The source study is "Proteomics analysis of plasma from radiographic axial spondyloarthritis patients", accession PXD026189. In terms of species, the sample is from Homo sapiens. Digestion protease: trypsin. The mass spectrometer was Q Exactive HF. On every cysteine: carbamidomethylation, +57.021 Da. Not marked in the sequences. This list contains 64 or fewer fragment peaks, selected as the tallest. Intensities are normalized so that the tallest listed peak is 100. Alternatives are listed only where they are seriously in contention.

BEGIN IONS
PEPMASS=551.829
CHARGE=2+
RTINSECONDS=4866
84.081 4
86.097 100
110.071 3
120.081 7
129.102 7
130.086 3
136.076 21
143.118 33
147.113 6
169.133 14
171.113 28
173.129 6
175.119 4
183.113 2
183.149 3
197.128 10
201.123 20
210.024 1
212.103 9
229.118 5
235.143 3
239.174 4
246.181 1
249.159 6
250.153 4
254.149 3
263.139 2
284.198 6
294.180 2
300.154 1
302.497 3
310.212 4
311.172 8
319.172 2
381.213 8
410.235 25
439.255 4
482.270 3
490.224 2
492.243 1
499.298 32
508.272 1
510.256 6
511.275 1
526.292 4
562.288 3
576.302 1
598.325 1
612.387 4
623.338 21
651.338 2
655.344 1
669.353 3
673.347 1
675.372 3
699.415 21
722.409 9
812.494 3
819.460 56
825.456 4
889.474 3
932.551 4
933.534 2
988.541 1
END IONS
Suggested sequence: GLLPVLESFK
How sure: 99%
PTMs: none; Theoretical neutral mass: 1101.6434 Da; Explained intensity: 63%; Backbone bonds with an ion: 8 of 9; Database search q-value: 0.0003; Taxon: Homo sapiens; Residues whose order the peaks leave open: G1-L2
Marked peaks: 86.097 -> imm(L/I) | 819.460 -> y7 | 143.118 -> a2 | 171.113 -> b2 | 410.235 -> y7^2 | 623.338 -> y5 | 169.133 -> internal PV-CO | 197.128 -> internal PV | 722.409 -> y6 | 381.213 -> y3 | 120.081 -> imm(F) | 129.102 -> y1-H2O | 510.256 -> y4 | 147.113 -> y1 | 284.198 -> b3 | 310.212 -> internal LPV | 84.081 -> imm(K-NH3) | 439.255 -> internal PVLE | 932.551 -> y8 | 130.086 -> y1-NH3 | 294.180 -> y2 | 492.243 -> y4-H2O